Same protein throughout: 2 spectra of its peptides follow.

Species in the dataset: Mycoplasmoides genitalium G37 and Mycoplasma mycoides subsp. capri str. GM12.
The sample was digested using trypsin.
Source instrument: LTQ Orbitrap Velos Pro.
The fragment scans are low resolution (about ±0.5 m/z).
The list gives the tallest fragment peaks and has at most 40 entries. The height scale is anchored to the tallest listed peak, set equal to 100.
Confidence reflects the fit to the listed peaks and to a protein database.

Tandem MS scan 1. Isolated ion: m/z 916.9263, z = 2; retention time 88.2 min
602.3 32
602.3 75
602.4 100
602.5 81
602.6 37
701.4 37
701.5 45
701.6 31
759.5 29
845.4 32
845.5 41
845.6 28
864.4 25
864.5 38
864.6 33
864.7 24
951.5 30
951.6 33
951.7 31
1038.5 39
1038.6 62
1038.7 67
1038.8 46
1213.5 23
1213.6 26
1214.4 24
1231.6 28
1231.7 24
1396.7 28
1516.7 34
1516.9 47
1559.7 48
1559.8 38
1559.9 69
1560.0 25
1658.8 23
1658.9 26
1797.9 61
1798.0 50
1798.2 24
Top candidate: SWYDNESSYVSQLVR
How sure: very high, 99%
Peak assignments:
mz,ion
602.4,y5
701.5,y6
864.5,y7
951.6,y8
1038.7,y9
1213.6,b10-H2O
1214.4,b10-H2O M+1
1231.6,b10
1396.7,y12
1559.9,y13
1658.9,b14

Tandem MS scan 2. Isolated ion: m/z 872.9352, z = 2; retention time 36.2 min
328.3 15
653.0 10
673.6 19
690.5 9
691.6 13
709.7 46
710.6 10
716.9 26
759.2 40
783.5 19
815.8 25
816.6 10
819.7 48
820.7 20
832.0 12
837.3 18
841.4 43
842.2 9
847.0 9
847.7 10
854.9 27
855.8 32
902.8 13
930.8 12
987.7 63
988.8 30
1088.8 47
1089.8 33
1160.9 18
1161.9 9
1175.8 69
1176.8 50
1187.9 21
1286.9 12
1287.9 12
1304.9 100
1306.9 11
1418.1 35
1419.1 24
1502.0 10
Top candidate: DLVIESTGFYTDKEK
How sure: very high, 99%
Peak assignments:
mz,ion
328.3,b3
653.0,y11^2
709.7,y12^2
759.2,y13^2
783.5,y6
815.8,y14^2 or b8
930.8,y7
987.7,y8
988.8,y8 M+1
1088.8,y9
1089.8,y9 M+1
1175.8,y10
1176.8,y10 M+1
1286.9,y11-H2O
1287.9,y11-H2O M+1
1304.9,y11
1418.1,y12
1419.1,y12 M+1

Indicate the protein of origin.
Glyceraldehyde-3-phosphate dehydrogenase (gap, A0AAE2EJ88, Mycoplasma mycoides).

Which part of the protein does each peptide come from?
DLVIESTGFYTDKEK (91-105), SWYDNESSYVSQLVR (316-330).

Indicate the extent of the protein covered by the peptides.
The protein has 338 residues and they cover 30 of them (9%).